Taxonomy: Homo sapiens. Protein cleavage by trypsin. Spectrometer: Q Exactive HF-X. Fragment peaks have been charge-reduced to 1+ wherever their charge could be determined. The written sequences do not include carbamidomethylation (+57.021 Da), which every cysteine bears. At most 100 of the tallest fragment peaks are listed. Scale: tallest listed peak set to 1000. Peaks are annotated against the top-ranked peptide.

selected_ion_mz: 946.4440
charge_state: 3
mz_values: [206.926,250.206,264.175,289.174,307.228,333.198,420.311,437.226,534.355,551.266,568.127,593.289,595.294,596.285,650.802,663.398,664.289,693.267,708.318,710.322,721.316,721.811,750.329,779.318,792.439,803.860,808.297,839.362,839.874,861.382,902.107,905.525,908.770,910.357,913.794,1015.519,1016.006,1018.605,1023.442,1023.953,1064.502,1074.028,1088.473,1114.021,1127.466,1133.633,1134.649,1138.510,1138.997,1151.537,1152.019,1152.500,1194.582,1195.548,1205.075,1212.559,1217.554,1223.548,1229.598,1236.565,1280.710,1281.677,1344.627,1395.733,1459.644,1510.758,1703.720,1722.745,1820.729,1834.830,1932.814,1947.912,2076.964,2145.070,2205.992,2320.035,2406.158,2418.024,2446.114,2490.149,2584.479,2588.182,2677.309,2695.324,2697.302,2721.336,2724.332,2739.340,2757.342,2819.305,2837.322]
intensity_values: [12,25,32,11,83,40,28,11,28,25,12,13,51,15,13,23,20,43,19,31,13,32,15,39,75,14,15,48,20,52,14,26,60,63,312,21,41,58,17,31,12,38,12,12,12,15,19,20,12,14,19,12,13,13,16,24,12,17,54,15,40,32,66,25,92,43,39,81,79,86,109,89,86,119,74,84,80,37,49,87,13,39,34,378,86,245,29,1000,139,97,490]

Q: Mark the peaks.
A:
mz,ion
250.21,y2
307.23,y3
420.31,y4
534.36,y5
663.40,y6
792.44,y7
905.53,y8
1018.61,y9
1133.63,y10
1280.71,y11
1395.73,y12
1510.76,y13
1015.52,y17(2+)
2145.07,y18
264.18,b2
693.27,b5
808.30,b6
1212.56,b9
664.29,b10(2+)
721.81,b11(2+)
779.32,b12(2+)
910.36,b14(2+)
1932.81,b15
1023.44,b16(2+)
1152.50,b18(2+)
2418.02,b19
333.20,b3-H3PO4
595.29,b5-H3PO4
710.32,b6-H3PO4
1229.60,b10-H3PO4
1344.63,b11-H3PO4
1459.64,b12-H3PO4
803.86,b13-H3PO4(2+)
861.38,b14-H3PO4(2+)
1834.83,b15-H3PO4
1947.91,b16-H3PO4
2076.96,b17-H3PO4
2205.99,b18-H3PO4
2320.04,b19-H3PO4
2490.15,b21-H3PO4
913.79,parent-H3PO4(3+)
2837.32,parent

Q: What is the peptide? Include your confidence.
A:
- R(+6.02)TS(+79.97)FDDR(+6.02)LEDDDFDLIEENLGVK(+4.03) (confidence 90%)
- R(+6.02)T(+79.97)SFDDR(+6.02)LEDDDFDLIEENLGVK(+4.03) (confidence 5%)

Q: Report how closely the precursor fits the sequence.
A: Since the calculated m/z is 946.4454, the error works out to -1.5 ppm.

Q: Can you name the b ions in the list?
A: b2, b5, b6, b9, b10, b11, b12, b14, b15, b16, b18 and b19.

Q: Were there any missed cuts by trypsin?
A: It has none.